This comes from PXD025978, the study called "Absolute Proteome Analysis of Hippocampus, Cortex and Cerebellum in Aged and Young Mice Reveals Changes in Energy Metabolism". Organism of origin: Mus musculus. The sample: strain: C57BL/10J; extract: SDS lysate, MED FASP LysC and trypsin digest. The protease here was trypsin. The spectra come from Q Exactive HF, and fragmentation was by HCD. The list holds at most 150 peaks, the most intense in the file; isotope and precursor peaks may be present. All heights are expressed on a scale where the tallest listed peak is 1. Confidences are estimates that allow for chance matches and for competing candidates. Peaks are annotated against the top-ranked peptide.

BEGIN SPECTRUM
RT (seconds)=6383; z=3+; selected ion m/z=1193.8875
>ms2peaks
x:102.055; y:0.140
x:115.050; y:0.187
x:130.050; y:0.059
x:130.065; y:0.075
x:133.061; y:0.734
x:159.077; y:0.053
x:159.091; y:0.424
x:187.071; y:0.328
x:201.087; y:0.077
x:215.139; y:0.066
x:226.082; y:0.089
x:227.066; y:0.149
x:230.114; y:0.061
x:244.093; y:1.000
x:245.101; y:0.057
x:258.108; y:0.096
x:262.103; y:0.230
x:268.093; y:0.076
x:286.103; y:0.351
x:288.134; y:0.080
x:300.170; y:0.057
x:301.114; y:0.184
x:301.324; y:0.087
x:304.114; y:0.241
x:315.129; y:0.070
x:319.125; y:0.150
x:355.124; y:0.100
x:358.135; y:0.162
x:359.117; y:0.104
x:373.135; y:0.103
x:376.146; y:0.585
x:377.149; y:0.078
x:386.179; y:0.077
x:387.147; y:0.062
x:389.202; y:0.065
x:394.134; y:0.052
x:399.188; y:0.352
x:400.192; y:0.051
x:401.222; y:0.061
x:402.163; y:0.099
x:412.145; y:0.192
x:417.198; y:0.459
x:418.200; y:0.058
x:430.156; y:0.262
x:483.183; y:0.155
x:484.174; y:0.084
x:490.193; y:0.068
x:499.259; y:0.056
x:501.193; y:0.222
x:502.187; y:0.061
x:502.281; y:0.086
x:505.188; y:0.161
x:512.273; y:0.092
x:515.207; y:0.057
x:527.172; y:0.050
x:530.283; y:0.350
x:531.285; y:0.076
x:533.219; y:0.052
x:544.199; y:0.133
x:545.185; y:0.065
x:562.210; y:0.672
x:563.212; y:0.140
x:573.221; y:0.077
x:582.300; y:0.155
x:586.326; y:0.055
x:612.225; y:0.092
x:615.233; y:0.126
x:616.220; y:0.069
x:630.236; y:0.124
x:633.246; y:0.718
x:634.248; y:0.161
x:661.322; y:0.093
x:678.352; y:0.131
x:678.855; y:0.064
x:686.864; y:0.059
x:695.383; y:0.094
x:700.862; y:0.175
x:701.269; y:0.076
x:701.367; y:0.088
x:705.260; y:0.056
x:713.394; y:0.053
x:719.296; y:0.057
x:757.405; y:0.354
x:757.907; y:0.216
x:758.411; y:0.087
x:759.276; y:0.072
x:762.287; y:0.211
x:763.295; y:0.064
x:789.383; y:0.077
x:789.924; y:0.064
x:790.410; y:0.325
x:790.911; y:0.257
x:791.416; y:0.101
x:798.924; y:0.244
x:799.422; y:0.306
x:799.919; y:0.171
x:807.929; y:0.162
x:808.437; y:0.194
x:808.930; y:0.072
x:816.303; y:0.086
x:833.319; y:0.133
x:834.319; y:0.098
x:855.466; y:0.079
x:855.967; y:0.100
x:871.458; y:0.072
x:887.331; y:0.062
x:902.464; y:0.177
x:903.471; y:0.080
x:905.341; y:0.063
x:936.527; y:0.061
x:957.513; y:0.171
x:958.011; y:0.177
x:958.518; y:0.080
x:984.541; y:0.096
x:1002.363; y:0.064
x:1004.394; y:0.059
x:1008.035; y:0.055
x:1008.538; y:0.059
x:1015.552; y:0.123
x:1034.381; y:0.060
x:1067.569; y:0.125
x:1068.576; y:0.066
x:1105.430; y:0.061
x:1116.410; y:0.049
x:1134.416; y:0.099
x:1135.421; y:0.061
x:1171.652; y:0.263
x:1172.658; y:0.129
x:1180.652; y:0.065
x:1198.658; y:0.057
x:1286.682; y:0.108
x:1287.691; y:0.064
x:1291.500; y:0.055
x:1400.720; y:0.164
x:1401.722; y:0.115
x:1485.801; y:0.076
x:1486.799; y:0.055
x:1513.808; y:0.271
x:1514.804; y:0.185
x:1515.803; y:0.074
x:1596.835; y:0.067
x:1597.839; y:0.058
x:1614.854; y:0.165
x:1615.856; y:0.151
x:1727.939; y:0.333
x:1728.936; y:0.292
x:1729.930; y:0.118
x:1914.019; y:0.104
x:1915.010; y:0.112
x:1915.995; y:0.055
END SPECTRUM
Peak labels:
  102.055 E immonium
  115.050 y1-H2O
  133.061 y1
  159.077 int GE-CO
  159.091 W immonium
  187.071 int GE
  201.087 int EA
  215.139 int TL
  230.114 int TQ
  244.093 y2-H2O
  258.108 int EAG
  262.103 y2
  286.103 b3-H2O
  288.134 int WT
  300.170 int LW
  301.114 y3-H2O
  304.114 b3
  315.129 int AGEG
  319.125 y3
  358.135 y4-H2O
  359.117 y4-NH3
  373.135 int GDEA
  376.146 y4
  377.149 y4 M+1
  386.179 int RDN
  389.202 a4
  399.188 b4-H2O
  400.192 b4-H2O M+1
  402.163 int DTQG
  417.198 b4
  418.200 b4 M+1
  430.156 int QGDE
  490.193 int WTSD
  499.259 int LRDN
  505.188 y5
  512.273 b5-H2O
  530.283 b5
  531.285 b5 M+1
  544.199 y6-H2O
  545.185 y6-NH3
  562.210 y6
  563.212 y6 M+1
  586.326 b10(2+)
  615.233 y7-H2O
  616.220 y7-NH3
  633.246 y7
  634.248 y7 M+1
  661.322 b6
  700.862 b12(2+)
  701.367 b12(2+) M+1
  757.405 b13(2+)
  757.907 b13(2+) M+1
  758.411 b13(2+) M+2
  762.287 y8
  763.295 y8 M+1
  789.383 b7
  798.924 b14-H2O(2+)
  799.422 b14-NH3(2+)
  799.919 b14-NH3(2+) M+1
  807.929 b14(2+)
  808.437 b14(2+) M+1
  816.303 y9-NH3
  833.319 y9
  834.319 y9 M+1
  855.466 b15-H2O(2+)
  855.967 b15-H2O(2+) M+1
  902.464 b8
  903.471 b8 M+1
  957.513 b16(2+)
  958.011 b16(2+) M+1
  958.518 b16(2+) M+2
  1008.035 b17(2+)
  1008.538 b17(2+) M+1
  1015.552 b9
  1116.410 y12-H2O
  1134.416 y12
  1135.421 y12 M+1
  1171.652 b10
  1172.658 b10 M+1
  1286.682 b11
  1287.691 b11 M+1
  1400.720 b12
  1401.722 b12 M+1
  1485.801 a13
  1486.799 a13 M+1
  1513.808 b13
  1514.804 b13 M+1
  1515.803 b13 M+2
  1596.835 b14-H2O
  1597.839 b14-H2O M+1
  1614.854 b14
  1615.856 b14 M+1
  1727.939 b15
  1728.936 b15 M+1
  1729.930 b15 M+2
  1914.019 b16
  1915.010 b16 M+1
First choice: DSTLIMQLLRDNLTLWTSDTQGDEAEAGEGGEN (99%)
PTMs: none | Molecular formula: C148H235N41O60S | Calculated mass: 3578.6319 Da | Precursor error: +2.5 ppm | From protein: 14-3-3 protein zeta/delta (Ywhaz, P63101) | Precursor neutral mass: 3578.641 Da | Stretches of unproven order: D1-T3, S18-Q21, G22-E24